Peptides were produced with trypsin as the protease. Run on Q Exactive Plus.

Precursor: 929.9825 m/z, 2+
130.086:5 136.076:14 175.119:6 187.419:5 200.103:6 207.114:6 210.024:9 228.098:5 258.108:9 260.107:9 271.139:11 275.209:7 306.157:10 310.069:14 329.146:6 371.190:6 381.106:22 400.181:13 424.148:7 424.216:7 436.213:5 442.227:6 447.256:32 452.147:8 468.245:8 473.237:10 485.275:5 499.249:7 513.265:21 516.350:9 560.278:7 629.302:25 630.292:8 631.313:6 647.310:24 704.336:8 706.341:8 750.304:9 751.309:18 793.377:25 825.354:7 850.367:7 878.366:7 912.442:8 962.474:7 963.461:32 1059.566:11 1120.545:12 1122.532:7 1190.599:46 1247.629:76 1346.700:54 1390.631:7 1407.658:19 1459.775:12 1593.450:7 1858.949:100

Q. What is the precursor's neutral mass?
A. 1857.950 Da. Working: subtract the proton mass 1.00728 from the m/z, then multiply by 2.

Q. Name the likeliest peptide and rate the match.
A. AAGAELVGMEDLADQIKK
Reliability: firm

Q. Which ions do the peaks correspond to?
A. 275.21 is y2, 516.35 is y4, 1059.57 is y9, 1190.60 is y10, 1247.63 is y11, 1346.70 is y12, 1459.78 is y13, 200.10 is b3, 271.14 is b4, 400.18 is b5, 513.27 is b6, 130.09 is y1-NH3, 1858.95 is precursor, 258.11 is int GAE, 329.15 is int AGAE, 371.19 is int GAEL

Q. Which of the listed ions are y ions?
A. y2, y4, y9, y10, y11, y12 and y13.

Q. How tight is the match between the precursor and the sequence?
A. The m/z calculates to 929.9826, so the error is -0.1 ppm.

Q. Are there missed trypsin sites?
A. 1, namely after K17.

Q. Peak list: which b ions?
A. b3, b4, b5 and b6.